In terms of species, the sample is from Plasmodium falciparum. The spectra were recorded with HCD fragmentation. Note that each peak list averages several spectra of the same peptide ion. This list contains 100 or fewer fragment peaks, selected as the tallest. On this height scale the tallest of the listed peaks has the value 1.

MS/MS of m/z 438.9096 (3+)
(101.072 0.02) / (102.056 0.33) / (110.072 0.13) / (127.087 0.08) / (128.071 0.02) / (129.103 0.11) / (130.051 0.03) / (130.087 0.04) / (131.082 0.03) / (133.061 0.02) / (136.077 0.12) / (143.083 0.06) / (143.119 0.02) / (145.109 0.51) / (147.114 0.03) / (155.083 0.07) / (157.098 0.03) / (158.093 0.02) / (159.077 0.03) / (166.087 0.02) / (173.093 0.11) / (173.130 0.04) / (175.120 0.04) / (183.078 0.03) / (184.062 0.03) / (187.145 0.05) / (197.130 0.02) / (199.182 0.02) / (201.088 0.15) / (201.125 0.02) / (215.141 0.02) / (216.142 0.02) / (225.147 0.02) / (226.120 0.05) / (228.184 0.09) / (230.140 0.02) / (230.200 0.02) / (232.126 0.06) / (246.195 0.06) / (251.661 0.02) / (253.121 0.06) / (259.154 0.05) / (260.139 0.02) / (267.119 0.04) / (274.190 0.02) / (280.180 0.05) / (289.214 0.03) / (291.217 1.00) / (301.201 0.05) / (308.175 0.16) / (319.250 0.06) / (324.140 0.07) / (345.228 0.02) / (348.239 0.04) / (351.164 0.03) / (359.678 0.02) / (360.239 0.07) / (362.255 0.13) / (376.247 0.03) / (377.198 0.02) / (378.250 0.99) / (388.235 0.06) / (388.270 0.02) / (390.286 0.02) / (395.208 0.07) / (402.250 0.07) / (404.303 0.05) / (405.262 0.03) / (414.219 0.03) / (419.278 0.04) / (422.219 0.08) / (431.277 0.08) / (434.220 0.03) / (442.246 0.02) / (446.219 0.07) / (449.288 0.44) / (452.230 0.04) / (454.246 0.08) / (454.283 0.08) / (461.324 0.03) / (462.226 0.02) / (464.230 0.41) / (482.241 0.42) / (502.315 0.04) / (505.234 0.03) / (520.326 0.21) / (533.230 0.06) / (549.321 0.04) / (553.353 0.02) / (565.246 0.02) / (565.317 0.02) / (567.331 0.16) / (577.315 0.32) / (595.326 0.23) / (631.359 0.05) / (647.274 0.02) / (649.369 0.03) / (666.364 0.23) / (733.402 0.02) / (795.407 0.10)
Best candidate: [iTRAQ4plex]-YSSLAEAASK[iTRAQ4plex] (prob. 99%)
Calculated mass: 1313.7071 Da; Intensity explained: 71%; Bonds covered: 9 of 9; Stretches of unproven order: none
Fragment annotation: [(102.056, "Imm-E"), (131.082, "int(AS-CO)"), (136.077, "Imm-Y"), (143.083, "int(AA)"), (145.109, "tag ion"), (159.077, "int(AS)"), (173.093, "int(AE-CO)"), (173.130, "int(SL-CO)"), (183.078, "int(AE-H2O)"), (201.088, "int(AE)"), (201.125, "int(SL)"), (216.142, "y3-H2O 2+"), (225.147, "y3 2+"), (251.661, "y4-H2O 2+"), (274.190, "y1-NH3"), (280.180, "a1"), (291.217, "y1"), (308.175, "b1"), (360.239, "y2-H2O"), (377.198, "b2-H2O"), (378.250, "y2"), (395.208, "b2"), (431.277, "y3-H2O"), (449.288, "y3"), (454.246, "a3"), (464.230, "b3-H2O"), (482.241, "b3"), (502.315, "y4-H2O"), (520.326, "y4"), (567.331, "a4"), (577.315, "b4-H2O"), (595.326, "b4"), (631.359, "y5-H2O"), (649.369, "y5"), (666.364, "b5"), (795.407, "b6")]